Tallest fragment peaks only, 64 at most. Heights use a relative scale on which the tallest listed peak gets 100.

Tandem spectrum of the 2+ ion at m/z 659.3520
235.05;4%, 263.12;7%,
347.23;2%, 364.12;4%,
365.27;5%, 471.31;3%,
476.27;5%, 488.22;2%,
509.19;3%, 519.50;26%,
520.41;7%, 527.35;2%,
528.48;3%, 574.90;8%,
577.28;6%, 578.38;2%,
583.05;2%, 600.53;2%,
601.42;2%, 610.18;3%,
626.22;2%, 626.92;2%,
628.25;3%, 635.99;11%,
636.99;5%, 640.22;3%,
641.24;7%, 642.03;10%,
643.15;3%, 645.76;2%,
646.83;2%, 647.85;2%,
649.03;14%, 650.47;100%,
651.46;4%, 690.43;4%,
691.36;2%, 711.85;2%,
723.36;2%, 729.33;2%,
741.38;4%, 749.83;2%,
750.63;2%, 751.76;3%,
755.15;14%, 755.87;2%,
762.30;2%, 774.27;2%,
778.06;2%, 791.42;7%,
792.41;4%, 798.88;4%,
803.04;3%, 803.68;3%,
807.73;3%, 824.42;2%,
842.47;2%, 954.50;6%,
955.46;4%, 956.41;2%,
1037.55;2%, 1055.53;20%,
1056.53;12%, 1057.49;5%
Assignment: VYTYTITEISK, probability 99%
PTMs: none; Chemical formula: C61H96N12O20; Theoretical neutral mass: 1316.6864 Da; Intensity explained: 59%; Protein match: Sortase A (strA, Q8E5N2); Protein's organism: Streptococcus agalactiae; Precursor neutral mass: 1316.689 Da; Order not shown by the fragments: V1-Y2, I9-K11
Identified fragments:
a(2) 235.05
b(2) 263.12
y(3) 347.23
b(3) 364.12
y(4) 476.27
b(4)-H2O 509.19
y(9)-H2O^2 519.50
y(5) 577.28
y(5) 13C 578.38
b(5) 628.25
prec-H2O^2 650.47
y(6) 690.43
y(6) 13C 691.36
b(6)-H2O 723.36
b(6) 741.38
y(7) 791.42
y(7) 13C 792.41
b(7)-H2O 824.42
y(8) 954.50
y(8) 13C 955.46
y(9)-H2O 1037.55
y(9) 1055.53
y(9) 13C 1056.53

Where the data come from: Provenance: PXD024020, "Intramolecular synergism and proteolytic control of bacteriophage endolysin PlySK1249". Species in the dataset: Streptococcus agalactiae FSL S3-026 and Streptococcus dysgalactiae subsp. equisimilis SK1249. Enzyme: trypsin. MS2 resolution: low (0.5 m/z tolerance).